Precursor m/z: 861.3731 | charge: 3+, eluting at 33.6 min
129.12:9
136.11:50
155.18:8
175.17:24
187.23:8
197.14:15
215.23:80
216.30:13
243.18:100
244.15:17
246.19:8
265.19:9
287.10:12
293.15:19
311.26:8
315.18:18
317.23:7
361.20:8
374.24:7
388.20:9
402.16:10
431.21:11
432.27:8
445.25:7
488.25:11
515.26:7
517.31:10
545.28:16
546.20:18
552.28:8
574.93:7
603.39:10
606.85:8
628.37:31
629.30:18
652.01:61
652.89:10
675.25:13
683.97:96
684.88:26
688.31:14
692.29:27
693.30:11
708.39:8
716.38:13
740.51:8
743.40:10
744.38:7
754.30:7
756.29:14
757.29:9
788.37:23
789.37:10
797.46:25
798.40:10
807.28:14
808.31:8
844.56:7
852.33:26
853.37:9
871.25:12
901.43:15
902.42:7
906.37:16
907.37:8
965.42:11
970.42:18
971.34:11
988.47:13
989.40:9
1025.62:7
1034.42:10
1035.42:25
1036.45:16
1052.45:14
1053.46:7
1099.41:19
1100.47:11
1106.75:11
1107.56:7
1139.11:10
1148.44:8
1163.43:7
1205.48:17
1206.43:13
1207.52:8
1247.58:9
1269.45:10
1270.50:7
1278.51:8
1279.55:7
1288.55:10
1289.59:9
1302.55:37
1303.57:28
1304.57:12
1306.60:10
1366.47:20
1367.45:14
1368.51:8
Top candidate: ELYEVERDGNTIEYDGM(ox)TM(ox)ER
Confidence in the match: 0.99
Close rivals: nothing close
Modifications: oxidation on M17 and oxidation on M19 | Elemental formula: C106H164N28O43S2 | Calculated mass: 2581.0948 Da | Precursor error: +1.0 ppm | Intensity explained: 26% | Protein match: Uncharacterized lipoprotein YedD (yedD, P31063) | Protein positions: 95-115 | Taxon: Escherichia coli | Observed mass: 2581.097 Da
Identified fragments: 243.18 [b2]; 215.23 [a2]; 136.11 [immonium Y]; 175.17 [y1]; 546.20 [b9^2]; 1205.48 [b10]; 901.43 [b7-H2O or y15-H2O^2]; 756.29 [y6]; 1206.43 [b10+i]; 871.25 [y7]; 1034.42 [y8 or b8]; 1306.60 [b11]; 517.31 [b4-H2O]; 603.39 [b10^2]; 757.29 [y6+i]; 388.20 [b3-H2O]; 552.28 [y4]; 1163.43 [y9]

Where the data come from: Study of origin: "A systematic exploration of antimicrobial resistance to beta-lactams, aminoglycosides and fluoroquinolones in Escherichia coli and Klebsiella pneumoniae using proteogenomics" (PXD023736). The sample material stems from Escherichia coli. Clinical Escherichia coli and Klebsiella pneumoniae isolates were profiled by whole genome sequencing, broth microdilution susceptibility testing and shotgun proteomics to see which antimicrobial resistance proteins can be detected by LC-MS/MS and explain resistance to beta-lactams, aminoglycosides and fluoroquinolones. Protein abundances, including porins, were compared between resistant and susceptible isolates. Overnight Mueller-Hinton II broth cultures pelleted; lysis in deoxycholate buffer with heat and sonication, reduction, alkylation, acetone precipitation, trypsin digestion; nano-LC C18 90-min gradient, Orbitrap Fusion Lumos DDA, HCD with ion trap MS/MS. Enzymatic digestion was performed using trypsin. Peptides were fragmented with HCD and the spectra were recorded on Orbitrap Fusion Lumos. Fragments were measured at unit resolution, so match them within 0.5 m/z.